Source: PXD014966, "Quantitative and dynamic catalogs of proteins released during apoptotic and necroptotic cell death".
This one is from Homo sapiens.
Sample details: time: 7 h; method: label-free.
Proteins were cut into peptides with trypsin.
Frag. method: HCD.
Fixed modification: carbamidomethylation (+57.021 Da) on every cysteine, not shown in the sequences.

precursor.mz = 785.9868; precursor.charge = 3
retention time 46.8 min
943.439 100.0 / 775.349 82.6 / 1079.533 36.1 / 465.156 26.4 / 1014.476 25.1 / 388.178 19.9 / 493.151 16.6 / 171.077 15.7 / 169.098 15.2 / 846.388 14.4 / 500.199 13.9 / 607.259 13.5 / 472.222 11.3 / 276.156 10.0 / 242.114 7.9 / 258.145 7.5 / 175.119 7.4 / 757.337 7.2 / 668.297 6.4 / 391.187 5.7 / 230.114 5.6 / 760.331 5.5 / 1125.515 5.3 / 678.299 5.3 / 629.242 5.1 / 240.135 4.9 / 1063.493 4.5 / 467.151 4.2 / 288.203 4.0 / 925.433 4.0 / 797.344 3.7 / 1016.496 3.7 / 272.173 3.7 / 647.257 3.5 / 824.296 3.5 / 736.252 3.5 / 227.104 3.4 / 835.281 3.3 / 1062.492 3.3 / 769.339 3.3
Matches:
1. STAPETAIECTQAPAPASEDEK with an iron(III) ion in place of three protons (+52.911 Da) (unlocalised)	possible, 40%
2. other	possible, 60%
Neutral mass: 2354.939 Da
Fragment assignments: int AP at 169.098; b2-H2O at 171.077; int TQ at 230.114; int APA at 240.135; b3-H2O at 242.114; y2-H2O at 258.145; y2 at 276.156; y7^2 at 388.178; y3 at 391.187; y9^2 at 472.222; int PASED at 500.199; y5 at 607.259; int PASEDE at 629.242; y6 at 678.299; y7-H2O at 757.337; y7 at 775.349; b8 at 824.296; y8 at 846.388; y9-H2O at 925.433; y9 at 943.439; y10 at 1014.476; y11-NH3 at 1125.515